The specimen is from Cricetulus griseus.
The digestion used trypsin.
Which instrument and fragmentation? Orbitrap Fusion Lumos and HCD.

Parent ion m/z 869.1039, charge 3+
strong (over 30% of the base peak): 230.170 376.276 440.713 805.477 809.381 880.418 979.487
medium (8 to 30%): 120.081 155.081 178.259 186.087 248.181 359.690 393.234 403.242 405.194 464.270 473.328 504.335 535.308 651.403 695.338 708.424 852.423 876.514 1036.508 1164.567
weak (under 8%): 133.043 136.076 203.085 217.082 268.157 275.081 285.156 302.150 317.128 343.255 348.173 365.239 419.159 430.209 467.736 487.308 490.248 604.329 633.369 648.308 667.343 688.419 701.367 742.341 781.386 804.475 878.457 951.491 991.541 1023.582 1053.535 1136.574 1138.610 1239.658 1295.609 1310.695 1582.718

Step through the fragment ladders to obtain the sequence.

The precursor has m/z 869.1039 and charge 3+, which gives a neutral mass of 2604.290 Da.

The y series is read from the C-terminus and starts from water plus a proton (19.018):
y1 376.276: +357.258 = K(+229.16)
y2 504.335: +128.059 = Q
y3 651.403: +147.068 = F
y4 708.424: +57.021 = G
y5 805.477: +97.053 = P
y6 876.514: +71.037 = A
y7 1023.582: +147.068 = F
y8 1138.610: +115.028 = D
y9 1239.658: +101.048 = T
y10 1310.695: +71.037 = A
Mass difference, last y ion to MH+: 1294.60 = unidentified residues

The b series goes from the N-terminus, and its starting value is a proton (1.007):
b1 393.234: +392.227 = Y with the terminal +229.16
b2 464.270: +71.036 = A
b3 535.308: +71.038 = A
b4 695.338: +160.030 = C(+57.02)
b5 809.381: +114.043 = N
b6 880.418: +71.037 = A
b7 979.487: +99.069 = V
b8 1036.508: +57.021 = G
b9 1164.567: +128.059 = Q
b10 1295.609: +131.042 = M
b(n) 1582.718: +287.109 = a gap consistent with T + W

Peptide matched to the spectrum: (tmt)-YAAC(cam)NAVGQMATDFAPGFQK(tmt), computed mass 2604.287 Da.

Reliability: 0.99
Marked peaks: y1 +K(tmt) = 376.276, y2 +Q = 504.335, y3 +F = 651.403, y4 +G = 708.424, y5 +P = 805.477, y5^2 = 403.242, y6 +A = 876.514, y7 +F = 1023.582, y8 +D = 1138.610, y9 +T = 1239.658, y10 +A = 1310.695, b1 +(tmt)-Y = 393.234, b2 +A = 464.270, b3 +A = 535.308, b4 +C(cam) = 695.338, b5 +N = 809.381, b6 +A = 880.418, b7 +V = 979.487, b8 +G = 1036.508, b9 +Q = 1164.567, b10 +M = 1295.609, b13 +ATD = 1582.718, y2-NH3 = 487.308, a1 = 365.239, a4 = 667.343, a5 = 781.386, a6 = 852.423, a7 = 951.491, a9 = 1136.574, int(PG) = 155.081, int(NA) = 186.087, int(MA) = 203.085, int(TD) = 217.082, int(C(cam)N) = 275.081, int(NAV) = 285.156, int(PGF) = 302.150, int(GQM) = 317.128, int(MATD) = 419.159, int(PGFQ) = 430.209, imm(F) = 120.081, imm(C(cam)) = 133.043, imm(Y) = 136.076, tag ion = 230.170